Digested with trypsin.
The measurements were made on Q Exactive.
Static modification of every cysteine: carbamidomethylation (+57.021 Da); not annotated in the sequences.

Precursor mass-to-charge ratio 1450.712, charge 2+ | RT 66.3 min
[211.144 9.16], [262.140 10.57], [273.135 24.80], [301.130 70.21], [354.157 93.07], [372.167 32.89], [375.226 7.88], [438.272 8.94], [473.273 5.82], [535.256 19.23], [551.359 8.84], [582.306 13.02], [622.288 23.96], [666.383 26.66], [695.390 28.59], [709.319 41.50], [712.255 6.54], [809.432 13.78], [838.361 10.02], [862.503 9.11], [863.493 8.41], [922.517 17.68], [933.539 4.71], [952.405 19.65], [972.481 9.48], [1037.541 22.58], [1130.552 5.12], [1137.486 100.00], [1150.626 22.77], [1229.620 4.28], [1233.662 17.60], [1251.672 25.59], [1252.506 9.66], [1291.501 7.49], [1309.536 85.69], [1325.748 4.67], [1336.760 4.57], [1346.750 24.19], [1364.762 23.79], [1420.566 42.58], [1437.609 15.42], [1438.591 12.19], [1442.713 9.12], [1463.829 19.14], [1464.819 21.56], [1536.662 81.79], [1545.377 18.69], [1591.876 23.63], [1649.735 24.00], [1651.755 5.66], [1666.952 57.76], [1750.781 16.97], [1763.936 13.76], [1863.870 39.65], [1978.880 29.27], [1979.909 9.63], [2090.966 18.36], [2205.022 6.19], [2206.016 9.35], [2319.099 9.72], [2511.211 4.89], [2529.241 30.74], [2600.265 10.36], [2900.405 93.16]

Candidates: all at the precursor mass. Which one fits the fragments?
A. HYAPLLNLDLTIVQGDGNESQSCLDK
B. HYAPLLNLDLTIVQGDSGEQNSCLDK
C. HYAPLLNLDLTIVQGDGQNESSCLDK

Answer C: HYAPLLNLDLTIVQGDGQNESSCLDK. Matched b and y ions: 30 for A, 30 for B and 32 for C.

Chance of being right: 99%
Fragment matches:
262.140,y2
375.226,y3
535.256,y4
622.288,y5
709.319,y6
838.361,y7
952.405,y8
1137.486,y10
1252.506,y11
1309.536,y12
1437.609,y13
1536.662,y14
1649.735,y15
1750.781,y16
1863.870,y17
2206.016,y20
2319.099,y21
2529.241,y23
2600.265,y24
301.130,b2
372.167,b3
582.306,b5
695.390,b6
809.432,b7
922.517,b8
1037.541,b9
1150.626,b10
1251.672,b11
1364.762,b12
1463.829,b13
1591.876,b14
1763.936,b16
1420.566,y13-NH3
354.157,b3-H2O
1233.662,b11-H2O
1346.750,b12-H2O
273.135,a2
1336.760,a12
2900.405,prec
211.144,int(PL)
438.272,int(PLLN)
551.359,int(PLLNL)
666.383,int(PLLNLD)